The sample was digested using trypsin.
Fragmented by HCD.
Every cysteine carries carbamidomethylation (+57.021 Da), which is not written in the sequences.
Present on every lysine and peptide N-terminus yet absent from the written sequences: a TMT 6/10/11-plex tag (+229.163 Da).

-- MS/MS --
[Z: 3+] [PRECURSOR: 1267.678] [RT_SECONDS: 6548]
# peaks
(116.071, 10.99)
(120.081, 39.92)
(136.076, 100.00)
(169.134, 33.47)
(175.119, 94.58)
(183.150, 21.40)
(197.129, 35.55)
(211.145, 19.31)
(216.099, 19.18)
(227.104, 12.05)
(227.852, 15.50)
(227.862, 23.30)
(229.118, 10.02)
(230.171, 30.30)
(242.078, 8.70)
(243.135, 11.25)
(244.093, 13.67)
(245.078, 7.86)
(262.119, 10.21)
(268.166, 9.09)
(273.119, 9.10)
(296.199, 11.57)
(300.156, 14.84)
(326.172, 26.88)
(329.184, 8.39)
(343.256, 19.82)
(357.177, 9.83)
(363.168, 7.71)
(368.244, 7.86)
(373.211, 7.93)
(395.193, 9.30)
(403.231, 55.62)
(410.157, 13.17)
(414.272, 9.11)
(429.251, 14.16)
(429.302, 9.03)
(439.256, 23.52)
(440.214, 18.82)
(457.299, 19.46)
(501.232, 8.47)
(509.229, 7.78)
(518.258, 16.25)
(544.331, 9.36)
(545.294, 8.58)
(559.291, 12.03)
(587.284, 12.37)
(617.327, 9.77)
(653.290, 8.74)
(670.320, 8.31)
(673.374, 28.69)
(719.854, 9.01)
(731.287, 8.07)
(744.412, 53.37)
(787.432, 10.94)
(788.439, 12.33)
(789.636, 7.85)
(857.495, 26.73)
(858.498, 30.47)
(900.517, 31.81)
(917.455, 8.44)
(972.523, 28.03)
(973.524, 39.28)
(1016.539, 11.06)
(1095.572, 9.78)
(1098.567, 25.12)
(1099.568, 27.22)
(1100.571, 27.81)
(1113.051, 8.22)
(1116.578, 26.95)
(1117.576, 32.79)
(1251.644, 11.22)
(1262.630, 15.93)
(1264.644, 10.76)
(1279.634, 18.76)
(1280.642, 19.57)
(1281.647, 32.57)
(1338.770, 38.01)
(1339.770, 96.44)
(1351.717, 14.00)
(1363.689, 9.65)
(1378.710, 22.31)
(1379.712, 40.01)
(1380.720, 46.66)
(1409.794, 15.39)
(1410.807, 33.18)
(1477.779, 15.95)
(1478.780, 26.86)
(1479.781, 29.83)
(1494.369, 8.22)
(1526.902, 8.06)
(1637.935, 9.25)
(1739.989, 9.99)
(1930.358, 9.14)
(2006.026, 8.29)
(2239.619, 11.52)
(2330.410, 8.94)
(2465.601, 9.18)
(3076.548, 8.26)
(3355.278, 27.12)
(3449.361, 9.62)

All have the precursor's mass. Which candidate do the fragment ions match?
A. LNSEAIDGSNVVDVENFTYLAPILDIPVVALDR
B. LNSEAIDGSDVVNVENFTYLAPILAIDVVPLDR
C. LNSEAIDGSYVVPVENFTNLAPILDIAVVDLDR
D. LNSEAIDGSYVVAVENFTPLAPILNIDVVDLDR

Which one? C, LNSEAIDGSYVVPVENFTNLAPILDIAVVDLDR.

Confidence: confident, 99%
Annotated peaks: F immonium at 120.081, Y immonium at 136.076, y1 at 175.119, cleaved tag at 230.171, y2-NH3 at 273.119, int. VVP at 296.199, int. AID at 300.156, int. PVE at 326.172, int. TNL at 329.184, b1 at 343.256, int. AIDG at 357.177, int. NFT at 363.168, y3 at 403.231, a2 at 429.302, int. PILD at 439.256, int. PVEN at 440.214, b2 at 457.299, y4-NH3 at 501.232, y4 at 518.258, b3 at 544.331, int. PVENF at 587.284, y5 at 617.327, b4 at 673.374, b5 at 744.412, y7 at 787.432, b6 at 857.495, y8 at 900.517, b7 at 972.523, b9-H2O at 1098.567, b9-H2O 13C at 1099.568, b9-H2O 13C2 at 1100.571, b9 at 1116.578, b9 13C at 1117.576, a10 at 1251.644, b10 at 1279.634, b10 13C at 1280.642, y12 at 1338.770, b11 at 1378.710, y13 at 1409.794, b12 at 1477.779, b12 13C at 1478.780, b12 13C2 at 1479.781